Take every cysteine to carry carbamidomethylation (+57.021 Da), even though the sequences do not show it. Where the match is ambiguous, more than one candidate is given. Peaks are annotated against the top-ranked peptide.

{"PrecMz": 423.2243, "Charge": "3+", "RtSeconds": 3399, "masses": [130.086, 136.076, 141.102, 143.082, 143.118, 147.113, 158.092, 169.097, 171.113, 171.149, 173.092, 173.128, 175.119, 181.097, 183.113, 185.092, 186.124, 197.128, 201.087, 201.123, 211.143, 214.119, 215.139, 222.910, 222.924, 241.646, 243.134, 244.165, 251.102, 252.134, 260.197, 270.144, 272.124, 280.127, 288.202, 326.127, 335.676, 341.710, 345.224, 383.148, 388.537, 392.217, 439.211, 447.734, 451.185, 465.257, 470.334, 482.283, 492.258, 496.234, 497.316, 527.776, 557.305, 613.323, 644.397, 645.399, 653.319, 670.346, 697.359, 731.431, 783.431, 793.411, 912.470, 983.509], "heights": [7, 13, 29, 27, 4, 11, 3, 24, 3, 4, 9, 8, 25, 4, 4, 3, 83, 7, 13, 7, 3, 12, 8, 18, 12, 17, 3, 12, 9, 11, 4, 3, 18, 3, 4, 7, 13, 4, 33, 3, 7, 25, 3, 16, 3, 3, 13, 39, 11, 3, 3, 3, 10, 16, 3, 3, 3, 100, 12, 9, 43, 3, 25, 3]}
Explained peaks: y1 = 175.12, y2 = 288.20, y3 = 345.22, y4 = 482.28, y4^2 = 241.65, y5 = 613.32, y6 = 670.35, y6^2 = 335.68, y7 = 783.43, y7^2 = 392.22, y8 = 912.47, y9 = 983.51, y9^2 = 492.26, y10^2 = 527.78, b2 = 214.12, y1-NH3 = 158.09, y4-NH3 = 465.26, y6-NH3 = 653.32, y8-H2O^2 = 447.73, a2 = 186.12, int AA = 143.08, int VA-CO = 143.12, int VA = 171.11, int AE-CO = 173.09, int AE = 201.09, int EL-CO = 215.14, int EL = 243.13, int AAE = 272.12, int GMH = 326.13, int GMHG = 383.15, int LGMH = 439.21
Ranking:
1. NVAAELGMHGIR, 99%
Calculated monoisotopic mass: 1266.6503 Da
Explained intensity: 68%
Bonds covered: 10 of 11
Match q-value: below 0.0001
Residues whose order the peaks leave open: N1-V2

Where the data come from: In terms of species, the sample is from Cajanus cajan. Experimental condition: material: leaf. Digested with trypsin. These spectra were measured on Q Exactive HF.